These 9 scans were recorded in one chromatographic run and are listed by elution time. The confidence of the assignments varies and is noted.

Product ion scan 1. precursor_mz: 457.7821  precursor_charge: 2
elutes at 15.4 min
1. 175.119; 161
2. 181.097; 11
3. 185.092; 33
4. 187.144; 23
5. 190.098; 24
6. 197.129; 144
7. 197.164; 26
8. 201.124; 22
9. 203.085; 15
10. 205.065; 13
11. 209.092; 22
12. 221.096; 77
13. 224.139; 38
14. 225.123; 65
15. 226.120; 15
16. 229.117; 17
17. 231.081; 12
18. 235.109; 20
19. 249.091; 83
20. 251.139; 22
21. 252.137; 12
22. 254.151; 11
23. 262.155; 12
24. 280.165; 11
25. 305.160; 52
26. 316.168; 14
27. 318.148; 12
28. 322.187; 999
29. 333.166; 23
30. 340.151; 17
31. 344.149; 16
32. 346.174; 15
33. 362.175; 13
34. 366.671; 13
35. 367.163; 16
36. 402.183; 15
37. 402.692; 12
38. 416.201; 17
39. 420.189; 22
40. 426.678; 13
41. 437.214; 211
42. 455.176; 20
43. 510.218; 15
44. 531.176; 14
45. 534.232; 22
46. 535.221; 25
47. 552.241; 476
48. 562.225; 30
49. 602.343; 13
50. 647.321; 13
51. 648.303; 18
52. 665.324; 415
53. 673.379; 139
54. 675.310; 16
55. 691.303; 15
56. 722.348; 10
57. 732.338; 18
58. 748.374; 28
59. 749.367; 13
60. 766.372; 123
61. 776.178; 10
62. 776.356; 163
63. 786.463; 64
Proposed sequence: KIAQLWR
Match confidence: probable, 90%
Elemental formula: C43H71N13O9
Error: -0.1 ppm
Fragment ions: [(175.119, "y1"), (673.379, "y5"), (786.463, "y6"), (602.343, "y4")]

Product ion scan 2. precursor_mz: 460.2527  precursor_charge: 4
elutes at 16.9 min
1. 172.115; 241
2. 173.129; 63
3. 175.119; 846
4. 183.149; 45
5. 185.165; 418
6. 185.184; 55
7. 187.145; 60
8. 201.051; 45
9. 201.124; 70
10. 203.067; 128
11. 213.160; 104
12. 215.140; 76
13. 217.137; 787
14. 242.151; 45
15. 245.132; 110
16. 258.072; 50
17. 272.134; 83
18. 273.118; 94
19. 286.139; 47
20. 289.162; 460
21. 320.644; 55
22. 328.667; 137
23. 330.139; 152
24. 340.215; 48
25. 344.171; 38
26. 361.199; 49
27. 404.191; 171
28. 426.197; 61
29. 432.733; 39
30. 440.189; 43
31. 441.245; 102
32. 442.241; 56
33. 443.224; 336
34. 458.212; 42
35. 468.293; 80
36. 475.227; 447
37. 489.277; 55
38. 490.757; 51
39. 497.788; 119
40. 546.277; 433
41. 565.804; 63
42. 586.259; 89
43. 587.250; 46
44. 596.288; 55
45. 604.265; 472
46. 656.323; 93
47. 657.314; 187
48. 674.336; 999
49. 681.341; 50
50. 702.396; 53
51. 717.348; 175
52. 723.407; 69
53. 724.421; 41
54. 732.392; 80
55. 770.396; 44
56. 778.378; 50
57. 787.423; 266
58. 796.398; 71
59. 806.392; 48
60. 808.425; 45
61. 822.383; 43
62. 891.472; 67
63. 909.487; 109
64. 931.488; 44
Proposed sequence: VLSDAGHKVTILEADNR
Match confidence: probable, 90%
Elemental formula: C78H132N24O27
Error: +6.7 ppm
Fragment ions: [(175.119, "y1"), (604.265, "y5"), (289.162, "y2"), (475.227, "y4"), (185.165, "a2"), (717.348, "y6"), (404.191, "y3"), (213.160, "b2"), (586.259, "y5-H2O"), (272.134, "y2-NH3"), (587.250, "y5-NH3"), (808.425, "b8"), (931.488, "y8")]

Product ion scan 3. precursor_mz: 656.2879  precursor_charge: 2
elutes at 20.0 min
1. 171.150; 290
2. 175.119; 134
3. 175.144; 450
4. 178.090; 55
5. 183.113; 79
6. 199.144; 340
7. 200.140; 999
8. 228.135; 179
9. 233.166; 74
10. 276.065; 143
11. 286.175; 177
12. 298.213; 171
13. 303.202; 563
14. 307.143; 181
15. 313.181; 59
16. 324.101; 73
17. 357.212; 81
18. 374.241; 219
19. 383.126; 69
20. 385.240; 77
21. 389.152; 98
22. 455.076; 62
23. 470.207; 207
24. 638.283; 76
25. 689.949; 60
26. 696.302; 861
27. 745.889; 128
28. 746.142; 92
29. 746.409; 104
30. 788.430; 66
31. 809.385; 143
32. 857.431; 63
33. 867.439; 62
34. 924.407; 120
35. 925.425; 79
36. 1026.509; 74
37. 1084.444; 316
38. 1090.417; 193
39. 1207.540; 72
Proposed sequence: NIC[Carbamidomethyl]DLPEYC[Carbamidomethyl]K
Match confidence: secure, 99%
Elemental formula: C55H86N14O19S2
Error: -1.7 ppm
Fragment ions: [(200.140, "a2"), (696.302, "y5"), (1084.444, "y8"), (470.207, "y3"), (307.143, "y2"), (228.135, "b2"), (276.065, "internal-C[Carbamidomethyl]D"), (809.385, "y6"), (924.407, "y7"), (389.152, "internal-IC[Carbamidomethyl]D"), (324.101, "internal-YC[Carbamidomethyl]")]

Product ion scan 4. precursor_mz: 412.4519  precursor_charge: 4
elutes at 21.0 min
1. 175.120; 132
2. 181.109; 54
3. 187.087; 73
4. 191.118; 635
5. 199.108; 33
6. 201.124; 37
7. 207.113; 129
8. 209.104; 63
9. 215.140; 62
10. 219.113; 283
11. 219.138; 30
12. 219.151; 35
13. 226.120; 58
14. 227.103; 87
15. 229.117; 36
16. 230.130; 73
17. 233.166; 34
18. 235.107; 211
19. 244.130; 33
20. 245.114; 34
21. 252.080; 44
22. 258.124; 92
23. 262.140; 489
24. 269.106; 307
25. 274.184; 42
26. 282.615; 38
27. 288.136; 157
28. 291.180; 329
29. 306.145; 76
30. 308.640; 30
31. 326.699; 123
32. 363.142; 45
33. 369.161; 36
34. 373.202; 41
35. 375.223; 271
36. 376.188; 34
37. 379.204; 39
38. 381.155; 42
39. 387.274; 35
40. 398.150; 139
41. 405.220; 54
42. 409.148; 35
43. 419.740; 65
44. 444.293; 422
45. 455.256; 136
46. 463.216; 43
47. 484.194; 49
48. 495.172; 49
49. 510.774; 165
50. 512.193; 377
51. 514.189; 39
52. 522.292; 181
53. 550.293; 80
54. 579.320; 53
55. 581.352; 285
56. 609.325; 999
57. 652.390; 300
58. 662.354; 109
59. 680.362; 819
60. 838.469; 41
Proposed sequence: MHENPEAWAHGIVR
Match confidence: secure, 99%
Elemental formula: C72H107N23O20S
Error: +0.1 ppm
Protein match: 5'-nucleotidase, cytosolic IB (NT5C1B, M3YQF0)
Fragment ions: [(444.293, "y4"), (512.193, "b4"), (291.180, "y5++"), (269.106, "b2"), (652.390, "y6"), (581.352, "y5"), (510.774, "y9-H2O++"), (398.150, "b3"), (455.256, "y8++"), (175.120, "y1"), (326.699, "y6++"), (419.740, "y7++"), (484.194, "a4"), (495.172, "b4-NH3"), (363.142, "internal-HEN-H2O"), (274.184, "y2"), (381.155, "internal-HEN"), (838.469, "y7"), (379.204, "y10+++"), (387.274, "y3")]

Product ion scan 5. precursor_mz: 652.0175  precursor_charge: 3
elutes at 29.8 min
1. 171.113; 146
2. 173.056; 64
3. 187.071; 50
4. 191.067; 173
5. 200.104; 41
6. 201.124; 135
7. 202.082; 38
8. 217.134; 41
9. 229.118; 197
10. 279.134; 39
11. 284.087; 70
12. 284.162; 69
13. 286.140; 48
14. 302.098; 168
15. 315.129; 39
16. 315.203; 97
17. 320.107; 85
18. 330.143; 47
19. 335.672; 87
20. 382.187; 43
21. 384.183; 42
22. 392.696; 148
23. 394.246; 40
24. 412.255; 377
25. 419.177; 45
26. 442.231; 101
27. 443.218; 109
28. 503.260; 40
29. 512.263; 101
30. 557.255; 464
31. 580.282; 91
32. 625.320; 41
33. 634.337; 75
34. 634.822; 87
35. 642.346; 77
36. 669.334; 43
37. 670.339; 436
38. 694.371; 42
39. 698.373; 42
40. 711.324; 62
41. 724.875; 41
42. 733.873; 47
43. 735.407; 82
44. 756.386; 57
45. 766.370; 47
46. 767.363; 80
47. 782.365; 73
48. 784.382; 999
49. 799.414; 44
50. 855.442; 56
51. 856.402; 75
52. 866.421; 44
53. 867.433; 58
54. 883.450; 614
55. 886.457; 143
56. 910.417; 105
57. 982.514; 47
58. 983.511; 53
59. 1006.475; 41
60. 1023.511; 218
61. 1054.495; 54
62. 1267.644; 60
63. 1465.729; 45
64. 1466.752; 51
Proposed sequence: VGEQAPLQSHFLQTASLK
Match confidence: uncertain, 60%
Fragment ions: [(201.124, "y4-NH3++"), (735.407, "y13++"), (286.140, "b3")]
Looks chimeric with: IGSNALHMAQLPTPFHSTSQAPPAK (4+), giving b2 171.113, y3 315.203, y4 412.255, y9 886.457, b10 1023.511, y12 1267.644

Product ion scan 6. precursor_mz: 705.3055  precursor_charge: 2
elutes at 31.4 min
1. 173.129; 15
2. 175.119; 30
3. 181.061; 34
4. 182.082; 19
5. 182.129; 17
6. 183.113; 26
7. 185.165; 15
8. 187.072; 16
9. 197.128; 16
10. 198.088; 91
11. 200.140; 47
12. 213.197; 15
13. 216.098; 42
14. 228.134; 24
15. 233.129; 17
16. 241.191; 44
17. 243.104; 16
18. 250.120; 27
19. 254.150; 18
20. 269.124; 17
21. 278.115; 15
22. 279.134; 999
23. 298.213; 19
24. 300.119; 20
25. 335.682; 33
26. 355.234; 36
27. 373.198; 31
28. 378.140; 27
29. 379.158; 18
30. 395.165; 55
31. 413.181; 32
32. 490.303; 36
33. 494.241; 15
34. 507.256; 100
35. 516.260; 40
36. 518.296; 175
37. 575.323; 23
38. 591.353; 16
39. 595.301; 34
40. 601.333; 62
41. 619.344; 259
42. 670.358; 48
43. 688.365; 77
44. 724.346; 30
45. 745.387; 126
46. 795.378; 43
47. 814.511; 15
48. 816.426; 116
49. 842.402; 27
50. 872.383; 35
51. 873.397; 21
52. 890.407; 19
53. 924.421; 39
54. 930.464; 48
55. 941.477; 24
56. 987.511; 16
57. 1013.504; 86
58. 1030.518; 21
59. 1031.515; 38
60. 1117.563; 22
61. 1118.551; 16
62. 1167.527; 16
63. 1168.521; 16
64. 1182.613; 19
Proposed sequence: [Acetyl]-AEGGEEAEFC[Carbamidomethyl]LR
Match confidence: probable, 90%
Elemental formula: C58H88N16O23S
Error: +2.5 ppm
Fragment ions: [(795.378, "y6"), (924.421, "y7"), (595.301, "y4"), (175.119, "y1"), (724.346, "y5"), (300.119, "b3")]

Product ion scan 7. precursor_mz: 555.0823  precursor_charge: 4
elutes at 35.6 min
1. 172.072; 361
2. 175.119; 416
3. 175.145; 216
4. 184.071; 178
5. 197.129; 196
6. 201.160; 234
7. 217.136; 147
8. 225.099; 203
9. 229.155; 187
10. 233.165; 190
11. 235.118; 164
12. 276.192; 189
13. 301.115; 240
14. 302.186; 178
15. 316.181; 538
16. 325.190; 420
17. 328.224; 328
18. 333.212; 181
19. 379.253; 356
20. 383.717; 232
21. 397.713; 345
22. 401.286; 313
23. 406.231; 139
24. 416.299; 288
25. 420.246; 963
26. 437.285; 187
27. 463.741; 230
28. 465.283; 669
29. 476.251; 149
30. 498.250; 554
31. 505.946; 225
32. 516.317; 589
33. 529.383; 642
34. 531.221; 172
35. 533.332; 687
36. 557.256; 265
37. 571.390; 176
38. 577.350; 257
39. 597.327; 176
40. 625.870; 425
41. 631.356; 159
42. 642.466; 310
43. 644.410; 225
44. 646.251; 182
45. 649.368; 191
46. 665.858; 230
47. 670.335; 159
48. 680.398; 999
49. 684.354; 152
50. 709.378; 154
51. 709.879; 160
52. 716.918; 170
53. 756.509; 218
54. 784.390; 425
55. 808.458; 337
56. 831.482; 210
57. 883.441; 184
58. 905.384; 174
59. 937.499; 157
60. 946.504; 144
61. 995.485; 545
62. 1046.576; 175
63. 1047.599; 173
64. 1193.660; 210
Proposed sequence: QLLLHSKFPPNWNILIKR
Match confidence: probable, 90%
Elemental formula: C106H169N29O23
Error: +2.5 ppm
Fragment ions: [(529.383, "y4"), (625.870, "y10++"), (175.119, "y1"), (642.466, "y5"), (416.299, "y3"), (577.350, "y9++"), (756.509, "y6"), (1047.599, "b9-NH3")]
Looks chimeric with: FPSHFSSDLKDLLR (3+), giving y3 401.286, y4 516.317, y5 644.410, b8 905.384, y10 1193.660

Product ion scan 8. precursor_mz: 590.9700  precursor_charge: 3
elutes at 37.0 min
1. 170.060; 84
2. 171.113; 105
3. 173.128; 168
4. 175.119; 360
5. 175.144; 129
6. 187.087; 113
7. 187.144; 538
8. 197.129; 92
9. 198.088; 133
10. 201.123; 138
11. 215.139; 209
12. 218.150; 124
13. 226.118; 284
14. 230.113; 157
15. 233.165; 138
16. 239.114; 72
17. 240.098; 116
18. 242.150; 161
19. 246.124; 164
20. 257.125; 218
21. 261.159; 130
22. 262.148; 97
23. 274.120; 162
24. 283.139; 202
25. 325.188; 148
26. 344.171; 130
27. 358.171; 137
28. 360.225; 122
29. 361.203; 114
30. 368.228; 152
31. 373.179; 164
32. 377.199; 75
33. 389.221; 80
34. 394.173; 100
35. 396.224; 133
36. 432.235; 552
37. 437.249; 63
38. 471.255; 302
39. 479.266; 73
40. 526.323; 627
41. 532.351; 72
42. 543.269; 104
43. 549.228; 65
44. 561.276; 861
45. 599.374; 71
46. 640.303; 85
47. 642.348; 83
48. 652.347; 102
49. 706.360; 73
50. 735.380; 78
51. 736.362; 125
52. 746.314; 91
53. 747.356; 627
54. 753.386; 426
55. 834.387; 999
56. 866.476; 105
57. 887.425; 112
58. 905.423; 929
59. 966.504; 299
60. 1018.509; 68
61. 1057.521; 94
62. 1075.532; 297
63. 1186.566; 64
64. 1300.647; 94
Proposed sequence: ITQQPQGLASWEAWR
Match confidence: secure, 99%
Elemental formula: C80H119N23O23
Error: +1.8 ppm
Protein match: Sperm acrosome membrane-associated protein 3 (SPACA3, M3YTM7)
Fragment ions: [(834.387, "y6"), (905.423, "y7"), (561.276, "y4"), (747.356, "y5"), (432.235, "y3"), (187.144, "a2"), (753.386, "b7"), (175.119, "y1"), (471.255, "b4"), (1075.532, "y9"), (226.118, "internal-QP"), (257.125, "internal-QQ"), (215.139, "b2"), (283.139, "internal-PQG"), (246.124, "internal-SW-CO"), (274.120, "internal-SW"), (242.150, "internal-GLA"), (230.113, "internal-TQ"), (325.188, "b3-H2O"), (358.171, "internal-TQQ"), (396.224, "internal-PQGL"), (344.171, "y2-NH3"), (736.362, "b7-NH3"), (361.203, "y2"), (887.425, "y7-H2O"), (171.113, "internal-GL"), (866.476, "b8"), (543.269, "y4-H2O"), (1057.521, "y9-H2O"), (1300.647, "y11"), (197.129, "b2-H2O"), (735.380, "b7-H2O"), (1018.509, "y8"), (1186.566, "y10-NH3")]

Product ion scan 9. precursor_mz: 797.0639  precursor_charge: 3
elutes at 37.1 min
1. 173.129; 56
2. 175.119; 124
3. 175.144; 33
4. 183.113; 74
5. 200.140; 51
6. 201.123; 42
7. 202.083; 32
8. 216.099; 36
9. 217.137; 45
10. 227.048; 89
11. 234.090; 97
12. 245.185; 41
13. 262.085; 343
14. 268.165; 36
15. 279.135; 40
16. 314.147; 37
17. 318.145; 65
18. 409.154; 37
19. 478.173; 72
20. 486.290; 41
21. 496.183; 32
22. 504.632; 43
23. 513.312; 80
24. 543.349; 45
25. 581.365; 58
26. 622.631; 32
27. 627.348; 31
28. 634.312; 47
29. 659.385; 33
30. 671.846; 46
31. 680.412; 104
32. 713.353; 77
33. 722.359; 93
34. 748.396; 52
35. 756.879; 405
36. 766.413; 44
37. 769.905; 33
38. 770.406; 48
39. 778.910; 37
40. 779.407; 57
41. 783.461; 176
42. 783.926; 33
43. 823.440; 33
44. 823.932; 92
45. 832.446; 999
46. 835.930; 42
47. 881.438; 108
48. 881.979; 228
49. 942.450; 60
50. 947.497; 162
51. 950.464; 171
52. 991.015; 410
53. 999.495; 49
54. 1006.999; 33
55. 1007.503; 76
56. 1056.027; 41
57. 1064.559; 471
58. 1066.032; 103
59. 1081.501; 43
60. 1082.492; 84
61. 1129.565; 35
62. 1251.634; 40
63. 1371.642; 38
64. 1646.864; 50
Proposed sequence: TC[Carbamidomethyl]FSMVPAVQQELDNRPQLR
Match confidence: secure, 99%
Elemental formula: C101H165N31O32S2
Error: +0.9 ppm
Fragment ions: [(832.446, "y14++"), (1064.559, "y18++"), (991.015, "y17++"), (262.085, "b2"), (881.979, "y15++"), (783.461, "y6"), (947.497, "y16++"), (175.119, "y1"), (234.090, "a2"), (823.932, "y14-NH3++"), (513.312, "y4"), (478.173, "b4-H2O"), (318.145, "internal-SMV"), (748.396, "y12++"), (1646.864, "y14-NH3"), (1056.027, "y18-NH3++"), (1251.634, "y10-NH3"), (409.154, "b3"), (268.165, "internal-VPA"), (783.926, "y13++"), (823.440, "y14-H2O++"), (496.183, "b4")]

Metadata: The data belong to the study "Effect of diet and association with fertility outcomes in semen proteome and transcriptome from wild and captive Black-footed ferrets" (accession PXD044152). Source species: Mustela nigripes. Sample conditions: material: semen (pooled by diet group); method: C18 nanoLC 60 min, Orbitrap Exploris 480, data-dependent acquisition. The sample was digested using trypsin.